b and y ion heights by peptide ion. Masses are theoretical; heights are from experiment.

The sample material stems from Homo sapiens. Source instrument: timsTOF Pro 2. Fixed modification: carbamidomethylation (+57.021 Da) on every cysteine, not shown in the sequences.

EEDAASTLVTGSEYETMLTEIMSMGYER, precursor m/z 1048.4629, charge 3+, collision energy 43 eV
mz=304.162, i=287, assignment=y2
mz=374.119, i=327, assignment=b3
mz=445.157, i=160, assignment=b4
mz=467.225, i=633, assignment=y3
mz=493.725, i=447, assignment=y8²⁺
mz=516.194, i=287, assignment=b5
mz=524.246, i=1000, assignment=y4
mz=603.226, i=267, assignment=b6
mz=655.287, i=580, assignment=y5
mz=665.312, i=380, assignment=y11²⁺
mz=704.273, i=380, assignment=b7
mz=742.319, i=467, assignment=y6
mz=817.357, i=287, assignment=b8
mz=873.359, i=573, assignment=y7
mz=916.426, i=427, assignment=b9
mz=986.443, i=347, assignment=y8
mz=991.931, i=267, assignment=y16²⁺
mz=1017.474, i=67, assignment=b10
mz=1074.495, i=67, assignment=b11
mz=1115.486, i=353, assignment=y9
mz=1161.527, i=167, assignment=b12
mz=1164.016, i=327, assignment=y20²⁺
mz=1216.534, i=67, assignment=y10
mz=1329.618, i=73, assignment=y11

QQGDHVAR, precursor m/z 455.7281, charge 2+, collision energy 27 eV
mz=246.156, i=347, assignment=y2
mz=257.124, i=526, assignment=b2
mz=482.283, i=274, assignment=y4
mz=654.332, i=1000, assignment=y6
mz=736.337, i=421, assignment=b7
mz=782.390, i=263, assignment=y7

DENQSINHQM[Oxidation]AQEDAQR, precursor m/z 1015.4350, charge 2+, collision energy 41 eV
mz=374.215, i=387, assignment=y3
mz=574.210, i=500, assignment=b5
mz=618.284, i=1000, assignment=y5
mz=746.343, i=339, assignment=y6
mz=817.380, i=661, assignment=y7
mz=938.396, i=774, assignment=b8
mz=1092.474, i=355, assignment=y9